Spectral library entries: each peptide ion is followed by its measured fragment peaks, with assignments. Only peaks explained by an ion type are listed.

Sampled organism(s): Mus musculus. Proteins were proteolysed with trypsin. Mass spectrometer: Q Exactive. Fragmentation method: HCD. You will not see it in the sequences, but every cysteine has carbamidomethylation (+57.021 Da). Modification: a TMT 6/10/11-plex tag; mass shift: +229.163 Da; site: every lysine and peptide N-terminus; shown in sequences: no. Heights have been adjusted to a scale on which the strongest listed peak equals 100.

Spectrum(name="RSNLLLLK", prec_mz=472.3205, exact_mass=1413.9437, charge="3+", mz=np.array([193.639, 230.170, 237.155, 285.663, 294.176, 350.718, 376.275, 407.260, 456.275, 463.802, 489.359, 520.344, 570.318, 587.344, 602.442, 672.433, 683.402, 700.429, 715.526, 785.518, 796.485, 813.512, 898.601, 909.572, 926.595]), intensity=np.array([6, 52, 6, 8, 35, 28, 100, 44, 5, 23, 95, 6, 46, 9, 57, 16, 34, 19, 15, 11, 16, 20, 14, 5, 13]), assignment=["b1^2+", "tag ion", "b2^2+", "b3-NH3^2+", "b3^2+", "b4^2+", "y1", "b5^2+", "b2-NH3", "b6^2+", "y2", "b7^2+", "b3-NH3", "b3", "y3", "a4", "b4-NH3", "b4", "y4", "a5", "b5-NH3", "b5", "a6", "b6-NH3", "b6"])
Match probability: 0.99

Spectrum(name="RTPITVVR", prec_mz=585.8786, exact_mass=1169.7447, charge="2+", mz=np.array([112.087, 158.092, 173.128, 175.119, 201.123, 230.170, 257.160, 386.270, 390.749, 399.754, 449.288, 470.291, 498.825, 576.873, 577.365, 680.427, 684.438, 781.474, 785.486, 798.501, 869.575, 880.542, 897.569, 968.643, 996.639]), intensity=np.array([10, 12, 4, 83, 5, 11, 9, 11, 4, 13, 11, 6, 6, 11, 100, 4, 14, 9, 15, 5, 10, 5, 9, 16, 7]), assignment=["imm. R-NH3", "y1-NH3", "internal TV-CO", "y1", "internal TV", "tag ion", "y2-NH3", "b1", "b5-H2O^2+", "b5^2+", "b6^2+", "b2-NH3", "b7^2+", "prec-H2O^2+", "prec-NH3^2+", "b4-NH3", "y6", "b5-NH3", "y7", "b5", "a6", "b6-NH3", "b6", "a7", "b7"])
Match probability: 0.99